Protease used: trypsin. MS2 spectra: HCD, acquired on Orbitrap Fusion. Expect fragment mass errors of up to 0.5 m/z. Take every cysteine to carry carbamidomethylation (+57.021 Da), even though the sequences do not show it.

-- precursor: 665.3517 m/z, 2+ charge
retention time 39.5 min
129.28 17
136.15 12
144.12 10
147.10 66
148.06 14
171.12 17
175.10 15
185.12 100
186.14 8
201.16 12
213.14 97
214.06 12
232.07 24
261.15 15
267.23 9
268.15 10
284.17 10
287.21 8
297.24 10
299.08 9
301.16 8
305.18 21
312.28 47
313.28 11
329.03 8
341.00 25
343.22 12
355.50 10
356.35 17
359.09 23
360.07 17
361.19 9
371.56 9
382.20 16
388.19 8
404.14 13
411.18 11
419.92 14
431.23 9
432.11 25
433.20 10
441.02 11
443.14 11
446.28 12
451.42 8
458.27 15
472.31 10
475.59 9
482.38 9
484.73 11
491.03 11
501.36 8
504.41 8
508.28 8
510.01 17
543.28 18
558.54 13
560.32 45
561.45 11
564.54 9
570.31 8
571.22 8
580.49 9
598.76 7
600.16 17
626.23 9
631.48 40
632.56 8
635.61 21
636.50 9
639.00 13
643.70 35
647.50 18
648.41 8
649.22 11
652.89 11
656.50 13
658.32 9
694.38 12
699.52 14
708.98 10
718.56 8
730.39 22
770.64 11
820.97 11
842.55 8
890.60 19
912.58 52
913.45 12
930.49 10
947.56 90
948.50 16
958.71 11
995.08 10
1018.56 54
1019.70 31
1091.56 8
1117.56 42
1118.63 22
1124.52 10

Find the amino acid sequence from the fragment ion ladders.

The precursor at m/z 665.3517, charge 2+, has a neutral mass of 1328.689 Da.

y-ion series, C-terminus onward, starting at 19.018 (water plus a proton):
y1 175.10: +156.08 = R
y2 232.07: +56.97 = G
y4 432.11: +200.04 = possibly A + E, or L/I + S, or T + V
y5 560.32: +128.21 = K/Q
y6 631.48: +71.16 = A
y7 730.39: +98.91 = V
y8 890.60: +160.21 = C(+57.02)
y9 947.56: +56.96 = G
y10 1018.56: +71.00 = A
y11 1117.56: +99.00 = V
Delta mass, final y ion to intact peptide (MH+): 212.14 = possibly D + P, or L/I + V

Take a proton (1.007) as the start and read the b series from the N-terminus:
b2 213.14: +212.13 = possibly D + P, or L/I + V
b3 312.28: +99.14 = V
b 699.52: +387.24 = a gap of unknown composition
b 770.64: +71.12 = A

These singly charged ions give only part of the sequence: [212.13]VAGCVA(K/Q)[200.04]GR.

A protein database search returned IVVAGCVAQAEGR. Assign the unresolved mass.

212.13 Da is IV, whose residues add up to 212.152.
200.04 Da is AE, whose residues add up to 200.080.
Total: 1328.687 Da calculated, 1328.689 Da from the precursor.

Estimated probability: 99%
What each peak is: 185.12 is a(2); 213.14 is b(2); 947.56 is y(9); 1018.56 is y(10); 312.28 is b(3); 560.32 is y(5); 1117.56 is y(11); 631.48 is y(6); 1019.70 is y(10)+i; 432.11 is y(4); 232.07 is y(2); 730.39 is y(7); 1118.63 is y(11)+i; 890.60 is y(8); 543.28 is y(5)-NH3; 510.01 is y(10)²⁺; 948.50 is y(9)+i; 175.10 is y(1); 699.52 is b(7); 656.50 is parent-H2O²⁺; 343.22 is y(3)-H2O; 561.45 is y(5)+i; 770.64 is b(8); 284.17 is a(3); 632.56 is y(6)+i